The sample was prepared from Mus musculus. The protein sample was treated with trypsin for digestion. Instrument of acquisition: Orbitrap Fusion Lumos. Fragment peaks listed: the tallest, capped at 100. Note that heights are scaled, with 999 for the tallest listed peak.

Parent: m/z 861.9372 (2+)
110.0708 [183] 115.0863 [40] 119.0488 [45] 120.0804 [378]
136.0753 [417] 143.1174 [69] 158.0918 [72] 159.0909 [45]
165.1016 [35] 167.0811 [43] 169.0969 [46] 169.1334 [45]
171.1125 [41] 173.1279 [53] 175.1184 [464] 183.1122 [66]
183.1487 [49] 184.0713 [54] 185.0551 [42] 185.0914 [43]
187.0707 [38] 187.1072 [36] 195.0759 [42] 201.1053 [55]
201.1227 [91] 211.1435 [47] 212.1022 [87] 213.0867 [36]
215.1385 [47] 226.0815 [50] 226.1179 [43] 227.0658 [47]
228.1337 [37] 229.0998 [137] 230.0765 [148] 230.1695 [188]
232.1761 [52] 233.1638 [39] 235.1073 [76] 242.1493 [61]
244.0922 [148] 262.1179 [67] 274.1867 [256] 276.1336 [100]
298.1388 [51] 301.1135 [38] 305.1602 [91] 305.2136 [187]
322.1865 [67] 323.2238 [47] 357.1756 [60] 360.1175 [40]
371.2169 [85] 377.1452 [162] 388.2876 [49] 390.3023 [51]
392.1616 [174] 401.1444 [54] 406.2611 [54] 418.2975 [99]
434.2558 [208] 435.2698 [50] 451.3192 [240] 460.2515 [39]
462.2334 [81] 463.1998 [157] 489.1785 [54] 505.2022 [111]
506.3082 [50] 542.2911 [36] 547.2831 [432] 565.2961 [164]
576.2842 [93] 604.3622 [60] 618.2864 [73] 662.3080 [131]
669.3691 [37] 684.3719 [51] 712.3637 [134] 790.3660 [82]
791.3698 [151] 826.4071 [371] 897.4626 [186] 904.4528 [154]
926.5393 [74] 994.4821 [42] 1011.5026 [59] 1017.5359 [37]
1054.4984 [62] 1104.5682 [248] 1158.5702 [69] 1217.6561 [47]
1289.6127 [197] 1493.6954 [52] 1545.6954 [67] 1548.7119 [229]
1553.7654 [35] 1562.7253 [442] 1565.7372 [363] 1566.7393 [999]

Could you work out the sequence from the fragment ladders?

The precursor, m/z 861.9372 with charge state 2+, has neutral mass 1721.860 Da.

y ladder from the C-terminus, baseline water + proton = 19.018:
y1 175.1184: +156.1006 = R
y2 322.1865: +147.0681 = F
y3 435.2698: +113.0833 = L/I
y4 506.3082: +71.0384 = A
y5 669.3691: +163.0609 = Y
y7 897.4626: +228.0935 = a gap, perhaps D + L/I, or E + V, or M + P, or N + N
y8 1011.5026: +114.0400 = N
y9 1158.5702: +147.0676 = F
y10 1289.6127: +131.0425 = M
Beyond the last y ion, up to the whole peptide (MH+): 433.25 = E with the terminal +304.21

Starting from a proton (1.007), the b series reads from the N-terminus:
b1 434.2558: +433.2485 = E with the terminal +304.21
b2 565.2961: +131.0403 = M
b3 712.3637: +147.0676 = F
b4 826.4071: +114.0434 = N
b6 1054.4984: +228.0913 = a gap, perhaps D + L/I, or E + V, or M + P, or N + N

Reading, N- to C-terminus: (+304.21)-EMFN<gap 228.0913>YALFR (unresolved stretches are given as masses). Mass does not tell L from I, so L stands for either.

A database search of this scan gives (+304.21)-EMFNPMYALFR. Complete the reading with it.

228.0913 = PM (calculated 228.093)
Total: 1721.859 Da calculated, 1721.860 Da from the precursor.

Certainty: 99%
Fragment ions: 120.08 Imm-F; 136.08 Imm-Y; 158.09 y1-NH3; 175.12 y1; 305.16 y2-NH3; 305.21 tag ion; 322.19 y2; 392.16 int. PMY; 406.26 a1; 434.26 b1; 435.27 y3; 463.20 int. PMYA; 506.31 y4; 547.28 b2-H2O; 565.30 b2; 576.28 int. PMYAL; 669.37 y5; 684.37 a3; 712.36 b3; 826.41 b4; 897.46 y7; 994.48 y8-NH3; 1011.50 y8; 1054.50 b6; 1158.57 y9; 1289.61 y10